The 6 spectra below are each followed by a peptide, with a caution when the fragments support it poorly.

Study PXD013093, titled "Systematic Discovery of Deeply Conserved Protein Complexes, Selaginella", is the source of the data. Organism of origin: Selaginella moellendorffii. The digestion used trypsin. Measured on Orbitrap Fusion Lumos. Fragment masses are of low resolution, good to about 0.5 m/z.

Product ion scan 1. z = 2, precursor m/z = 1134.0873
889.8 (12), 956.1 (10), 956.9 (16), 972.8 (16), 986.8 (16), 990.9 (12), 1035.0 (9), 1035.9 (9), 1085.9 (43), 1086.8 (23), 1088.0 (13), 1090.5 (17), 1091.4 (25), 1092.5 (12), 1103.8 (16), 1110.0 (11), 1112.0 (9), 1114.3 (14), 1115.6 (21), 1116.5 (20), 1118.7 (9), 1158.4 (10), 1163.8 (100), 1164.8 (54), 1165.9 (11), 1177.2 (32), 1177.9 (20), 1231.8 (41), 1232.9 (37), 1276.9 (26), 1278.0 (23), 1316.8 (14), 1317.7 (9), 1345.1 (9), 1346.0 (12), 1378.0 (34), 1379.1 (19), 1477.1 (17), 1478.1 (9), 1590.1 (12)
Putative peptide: EATEFVIVTIPTVMAVSESSR selected as M+1 (possible)
Peak labels: b8 (889.8) | b9-H2O (972.8) | b9 (990.9) | b10-H2O (1085.9) | b10-H2O+i (1086.8) | b10 (1103.8) | y11 (1163.8) | y11+i (1164.8) | y12 (1276.9) | y12+i (1278.0) | y13 (1378.0) | y13+i (1379.1) | y14 (1477.1) | y14+i (1478.1) | y15 (1590.1)

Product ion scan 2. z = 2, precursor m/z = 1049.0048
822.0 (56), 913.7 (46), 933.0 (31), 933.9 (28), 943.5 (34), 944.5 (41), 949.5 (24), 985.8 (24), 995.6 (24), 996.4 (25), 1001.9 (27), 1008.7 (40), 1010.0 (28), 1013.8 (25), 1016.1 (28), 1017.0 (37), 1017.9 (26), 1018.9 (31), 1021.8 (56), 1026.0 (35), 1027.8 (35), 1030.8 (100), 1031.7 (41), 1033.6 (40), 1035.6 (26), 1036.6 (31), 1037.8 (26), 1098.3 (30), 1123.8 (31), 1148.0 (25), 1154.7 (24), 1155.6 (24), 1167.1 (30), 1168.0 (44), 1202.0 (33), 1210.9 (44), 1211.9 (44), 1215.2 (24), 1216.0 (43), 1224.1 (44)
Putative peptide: DQLLSSEISDSM(ox)NVWEVK selected as M+1 (possible) / SGDGDKDLVSGMARTLFGDR (unlikely)
More than one peptide fits the precursor and some of the fragments.
Peak labels, assuming the first: y8 (1008.7) | y9 (1123.8) | y10 (1210.9)

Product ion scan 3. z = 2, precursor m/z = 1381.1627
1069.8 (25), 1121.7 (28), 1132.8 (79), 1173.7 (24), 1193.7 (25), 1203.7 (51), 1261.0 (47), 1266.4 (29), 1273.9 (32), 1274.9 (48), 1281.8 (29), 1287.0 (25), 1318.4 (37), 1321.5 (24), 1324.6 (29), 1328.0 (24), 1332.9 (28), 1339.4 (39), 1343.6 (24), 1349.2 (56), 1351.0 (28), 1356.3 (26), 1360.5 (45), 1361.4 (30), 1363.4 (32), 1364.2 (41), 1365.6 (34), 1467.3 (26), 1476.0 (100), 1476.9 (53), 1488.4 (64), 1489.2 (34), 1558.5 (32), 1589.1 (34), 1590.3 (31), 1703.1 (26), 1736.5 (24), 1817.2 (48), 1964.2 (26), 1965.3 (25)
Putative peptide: AGLDTQLVFDIISNAAGSSW(diox)M(ox)FVDR (unlikely)
Peak labels: y9 (1132.8) | b11 (1173.7) | y10 (1203.7) | y22(2+) (1261.0) | y11 (1274.9) | b12 (1287.0) | y13 (1476.0) | y13+i (1476.9) | y14 (1589.1) | y16 (1817.2) | y17 (1964.2) | y17+i (1965.3)

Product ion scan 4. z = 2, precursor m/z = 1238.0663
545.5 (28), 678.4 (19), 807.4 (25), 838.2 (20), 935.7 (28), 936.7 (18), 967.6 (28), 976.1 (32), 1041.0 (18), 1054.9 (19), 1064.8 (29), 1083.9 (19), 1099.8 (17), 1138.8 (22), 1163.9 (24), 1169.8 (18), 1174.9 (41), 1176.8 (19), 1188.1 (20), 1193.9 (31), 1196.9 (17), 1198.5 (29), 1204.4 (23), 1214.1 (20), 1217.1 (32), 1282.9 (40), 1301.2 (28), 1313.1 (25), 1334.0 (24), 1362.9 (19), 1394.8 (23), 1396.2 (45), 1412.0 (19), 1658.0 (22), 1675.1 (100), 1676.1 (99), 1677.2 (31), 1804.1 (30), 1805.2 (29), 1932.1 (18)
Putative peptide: YVDFFEPNTQAVEWATPW(diox)SR (unlikely) / YVDFFEPNTQAVEW(diox)ATPWSR (unlikely)
The fragments leave the site open.
Peak labels, assuming the first: y5 (678.4) | y14(2+) (838.2) | y7 (935.7) | y7+i (936.7) | y16(2+) (976.1) | y8 (1064.8) | y9 (1163.9) | y11 (1362.9) | b12-NH3 (1394.8) | b12 (1412.0) | y14-NH3 (1658.0) | y14 (1675.1) | y14+i (1676.1) | y15 (1804.1) | y15+i (1805.2)

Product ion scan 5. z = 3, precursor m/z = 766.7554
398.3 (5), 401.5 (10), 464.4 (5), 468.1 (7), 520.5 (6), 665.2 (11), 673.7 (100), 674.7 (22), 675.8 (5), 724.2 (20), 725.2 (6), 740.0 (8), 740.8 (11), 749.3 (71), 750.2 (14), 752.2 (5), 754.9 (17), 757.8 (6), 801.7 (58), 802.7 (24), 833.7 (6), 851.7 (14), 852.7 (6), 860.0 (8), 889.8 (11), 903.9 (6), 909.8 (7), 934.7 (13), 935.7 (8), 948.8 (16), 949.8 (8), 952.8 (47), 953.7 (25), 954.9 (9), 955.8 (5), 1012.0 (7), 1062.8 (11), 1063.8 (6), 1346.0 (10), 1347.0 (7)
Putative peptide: QPVGVVGTITPWN(deam)FPLAMITR (possible) / QPVGVVGTITPWNFPLAMITR selected as M+1 (possible)
The extra dalton could be deamidation or an isotope peak.
Peak labels, assuming the first: y7(2+) (401.5) | b5-NH3 (464.4) | b10-H2O(2+) (468.1) | y4 (520.5) | y11-H2O(2+) (665.2) | y11(2+) (673.7) | b14-H2O(2+) (740.8) | b14(2+) (749.3) | y7 (801.7) | y7+i (802.7) | b9-H2O (833.7) | b9 (851.7) | b9+i (852.7) | y16(2+) (909.8) | b10-H2O (934.7) | b10-H2O+i (935.7) | y8 (948.8) | y8+i (949.8) | b10 (952.8) | b10+i (953.7) | b20(2+) (1062.8)

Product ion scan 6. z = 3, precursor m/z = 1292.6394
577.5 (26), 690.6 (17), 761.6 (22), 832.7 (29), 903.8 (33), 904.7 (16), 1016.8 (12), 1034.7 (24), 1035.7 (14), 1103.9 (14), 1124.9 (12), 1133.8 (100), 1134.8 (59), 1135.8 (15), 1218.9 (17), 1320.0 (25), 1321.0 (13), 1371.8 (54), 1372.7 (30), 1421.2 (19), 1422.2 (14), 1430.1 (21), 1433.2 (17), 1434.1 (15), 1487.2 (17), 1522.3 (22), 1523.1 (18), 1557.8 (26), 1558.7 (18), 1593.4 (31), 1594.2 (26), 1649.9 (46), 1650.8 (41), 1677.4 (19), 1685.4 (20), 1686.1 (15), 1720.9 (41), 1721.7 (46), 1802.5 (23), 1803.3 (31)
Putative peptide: GHGYYDELVVPIIEN(deam)SAYEYELTDSLAAAIAAYPR selected as M+1 (probable)
Calculated monoisotopic mass: 3873.8625 Da
Peak labels: y5 (577.5) | y6 (690.6) | y7 (761.6) | y8 (832.7) | y9 (903.8) | y9+i (904.7) | y10 (1016.8) | b9 (1034.7) | b9+i (1035.7) | y11 (1103.9) | b10 (1133.8) | b10+i (1134.8) | y12 (1218.9) | y13 (1320.0) | y13+i (1321.0) | y25(2+) (1371.8) | y26(2+) or b25-H2O(2+) (1421.2) | y14 (1433.2) | y14+i (1434.1) | b27(2+) (1522.3) | b28(2+) (1557.8) | b29(2+) (1593.4) | b31(2+) (1685.4) | b32(2+) (1720.9) | b33(2+) (1802.5)